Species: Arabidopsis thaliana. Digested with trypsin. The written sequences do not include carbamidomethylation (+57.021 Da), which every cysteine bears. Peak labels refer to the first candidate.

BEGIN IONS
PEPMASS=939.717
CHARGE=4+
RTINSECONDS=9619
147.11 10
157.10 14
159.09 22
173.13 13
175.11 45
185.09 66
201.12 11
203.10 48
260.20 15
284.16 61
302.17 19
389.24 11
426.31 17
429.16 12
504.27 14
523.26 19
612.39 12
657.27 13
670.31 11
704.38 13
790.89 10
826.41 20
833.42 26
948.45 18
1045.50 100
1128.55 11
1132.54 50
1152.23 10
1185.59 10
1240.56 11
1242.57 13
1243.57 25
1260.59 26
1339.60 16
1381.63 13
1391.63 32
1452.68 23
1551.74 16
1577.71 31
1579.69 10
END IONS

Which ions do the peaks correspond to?
147.11: y(1); 159.09: W immonium; 173.13: int(TV-CO); 175.11: a(2); 185.09: b(2)-H2O; 201.12: int(TV); 203.10: b(2); 260.20: y(2); 284.16: b(3)-H2O; 302.17: b(3); 389.24: y(3); 426.31: int(IKAL); 429.16: int(SPDE); 504.27: y(4); 523.26: y(9) 2+; 657.27: int(PDESLD); 670.31: b(11) 2+; 704.38: y(6); 833.42: y(7); 948.45: y(8); 1045.50: y(9); 1128.55: y(28) 3+; 1132.54: y(10); 1152.23: y(29) 3+; 1242.57: y(11)-H2O; 1243.57: y(11)-NH3; 1260.59: y(11); 1391.63: y(12); 1577.71: y(13)

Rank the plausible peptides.
* TTVACECVYVRAMVIKALIWMQSPDESLDELK (0.99)